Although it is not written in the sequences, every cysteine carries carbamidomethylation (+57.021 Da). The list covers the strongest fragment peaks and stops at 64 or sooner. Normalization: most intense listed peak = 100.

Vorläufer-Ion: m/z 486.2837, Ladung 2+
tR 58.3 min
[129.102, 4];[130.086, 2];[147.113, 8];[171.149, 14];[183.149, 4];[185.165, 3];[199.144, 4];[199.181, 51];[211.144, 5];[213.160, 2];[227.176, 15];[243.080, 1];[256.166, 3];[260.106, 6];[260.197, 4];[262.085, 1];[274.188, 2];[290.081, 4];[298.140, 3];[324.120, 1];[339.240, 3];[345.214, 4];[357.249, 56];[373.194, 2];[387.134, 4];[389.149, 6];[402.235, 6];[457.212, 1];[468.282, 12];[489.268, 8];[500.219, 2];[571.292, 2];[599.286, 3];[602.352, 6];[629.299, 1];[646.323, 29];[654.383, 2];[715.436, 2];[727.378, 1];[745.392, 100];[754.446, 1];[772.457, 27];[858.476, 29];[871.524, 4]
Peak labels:
129.102: y1-H2O+
130.086: y1-NH3+
147.113: y1+
183.149: internal PL-CO
185.165: internal IV-CO
199.181: a2+
211.144: internal PL
213.160: internal IV
227.176: b2+
260.106: internal VC
260.197: y2+
262.085: internal CE-CO
290.081: internal CE
339.240: y3-H2O+
357.249: y3+
387.134: internal CEP
389.149: internal VCE
468.282: y4-H2O+
500.219: internal CEPL
629.299: y5-NH3+
646.323: y5+
727.378: y6-H2O+
745.392: y6+
858.476: y7+
Match: IIVCEPLK, almost certain
Modified residues: only the fixed ones | Calculated mass: 970.5521 Da | Precursor error: +0.7 ppm | Share of listed intensity explained: 79% | Backbone bonds with an ion: 6 of 7 | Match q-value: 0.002 | Precursor neutral mass: 970.553 Da | Order not shown by the fragments: C4-E5
Further peaks fit a co-eluting peptide: VVGLLSGPTK, 2+, precursor 485.80. Ions: b2+ 199.144, b3+ 256.166, y3+ 345.214, y4+ 402.235, y5+ 489.268, y6+ 602.352, y7+ 715.436, y8+ 772.457, y9+ 871.524

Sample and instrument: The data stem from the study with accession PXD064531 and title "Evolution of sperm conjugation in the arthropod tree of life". Recorded for this sample: organism: Cuerna striata; material: spermatostyles (pooled from several males); extract: SDS-PAGE gel slice, in-gel tryptic digest; fraction: gel slice 2. Protein cleavage by trypsin. MS instrument: Orbitrap Fusion Lumos.